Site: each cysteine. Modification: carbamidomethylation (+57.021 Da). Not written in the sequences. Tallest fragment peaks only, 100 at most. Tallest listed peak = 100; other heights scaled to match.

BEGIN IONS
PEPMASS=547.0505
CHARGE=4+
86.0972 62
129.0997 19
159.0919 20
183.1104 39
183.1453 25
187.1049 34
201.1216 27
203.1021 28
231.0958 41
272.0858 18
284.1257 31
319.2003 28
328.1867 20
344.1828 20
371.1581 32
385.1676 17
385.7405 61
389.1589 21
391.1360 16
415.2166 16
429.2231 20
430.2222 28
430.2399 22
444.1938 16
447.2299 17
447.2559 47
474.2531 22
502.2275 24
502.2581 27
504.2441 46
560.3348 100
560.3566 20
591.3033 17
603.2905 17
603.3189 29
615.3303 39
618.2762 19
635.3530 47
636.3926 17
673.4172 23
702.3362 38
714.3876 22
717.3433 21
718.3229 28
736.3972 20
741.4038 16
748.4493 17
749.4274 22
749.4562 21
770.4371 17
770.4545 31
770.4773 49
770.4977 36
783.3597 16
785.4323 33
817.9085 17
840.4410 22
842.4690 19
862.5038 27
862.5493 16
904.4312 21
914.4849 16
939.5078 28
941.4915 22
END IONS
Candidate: ISDSVLVDIKDTEPLIQTAK
Match probability: 90%
Precursor error: -7.3 ppm; Source protein: T-complex protein 1 subunit epsilon (CCT5, P48643)
Marked peaks:
86.0972  imm(L/I)
129.0997  y1-18
183.1104  b2-18
201.1216  b2
319.2003  y3
328.1867  internal LVD
385.1676  b4-18
385.7405  y7(2+)
415.2166  internal DSVL
430.2222  y4-17
447.2559  y4
474.2531  a5
502.2581  b5
560.3348  y5
615.3303  b6
673.4172  y6
714.3876  b7
736.3972  y13(2+)
770.4773  y7
842.4690  y15(2+)

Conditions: The sample comes from Homo sapiens. Conditions of this sample: material: induced pluripotent stem cells; strain: 32R1-P32. Proteins were cut into peptides with trypsin. MS used: TripleTOF 5600.